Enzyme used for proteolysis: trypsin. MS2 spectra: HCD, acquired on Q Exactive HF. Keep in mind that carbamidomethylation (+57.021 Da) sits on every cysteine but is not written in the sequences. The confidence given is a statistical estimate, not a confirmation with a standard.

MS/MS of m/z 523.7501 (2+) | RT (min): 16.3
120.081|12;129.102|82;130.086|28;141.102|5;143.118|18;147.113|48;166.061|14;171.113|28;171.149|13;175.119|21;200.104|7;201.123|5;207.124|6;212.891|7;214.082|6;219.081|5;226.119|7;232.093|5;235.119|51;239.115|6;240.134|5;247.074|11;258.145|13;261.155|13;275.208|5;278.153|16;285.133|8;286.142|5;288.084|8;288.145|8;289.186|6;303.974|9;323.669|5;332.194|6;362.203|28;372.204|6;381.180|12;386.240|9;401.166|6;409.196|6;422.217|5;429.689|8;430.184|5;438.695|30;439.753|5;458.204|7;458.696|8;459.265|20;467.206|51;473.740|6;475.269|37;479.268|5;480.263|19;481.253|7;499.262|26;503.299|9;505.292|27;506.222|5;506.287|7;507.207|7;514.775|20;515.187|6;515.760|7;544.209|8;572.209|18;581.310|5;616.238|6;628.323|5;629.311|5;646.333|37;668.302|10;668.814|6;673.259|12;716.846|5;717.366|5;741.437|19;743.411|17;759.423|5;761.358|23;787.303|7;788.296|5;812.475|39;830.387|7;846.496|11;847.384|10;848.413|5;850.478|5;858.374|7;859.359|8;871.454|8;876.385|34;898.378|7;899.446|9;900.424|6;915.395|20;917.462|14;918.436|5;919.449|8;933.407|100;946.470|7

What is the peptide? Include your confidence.
LGN[Deamidated]DFHTNK [firm, 99%]

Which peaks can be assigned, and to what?
120.081 = Imm-F | 129.102 = y1-H2O+ | 130.086 = y1-NH3+ | 143.118 = a2+ | 147.113 = y1+ | 171.113 = b2+ | 239.115 = HT internal | 258.145 = a3+ | 261.155 = y2+ | 285.133 = FH internal | 286.142 = b3+ | 288.084 = GN[Deamidated]D internal | 323.669 = y5++ | 362.203 = y3+ | 381.180 = y6++ | 401.166 = b4+ | 429.689 = y7-H2O++ | 430.184 = y7-NH3++ | 438.695 = y7++ | 458.204 = y8-H2O++ | 458.696 = y8-NH3++ | 467.206 = y8++ | 481.253 = y4-H2O+ | 499.262 = y4+ | 515.187 = N[Deamidated]DFH internal | 628.323 = y5-H2O+ | 646.333 = y5+ | 761.358 = y6+ | 858.374 = y7-H2O+ | 859.359 = y7-NH3+ | 876.385 = y7+ | 915.395 = y8-H2O+ | 933.407 = y8+

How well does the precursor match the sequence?
The m/z should be 523.7487 in theory, so the error is +2.6 ppm.

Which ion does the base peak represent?
The peak at m/z 933.407 is assigned to y8+, which represents the last 8 residues (GNDFHTNK), charge 1+.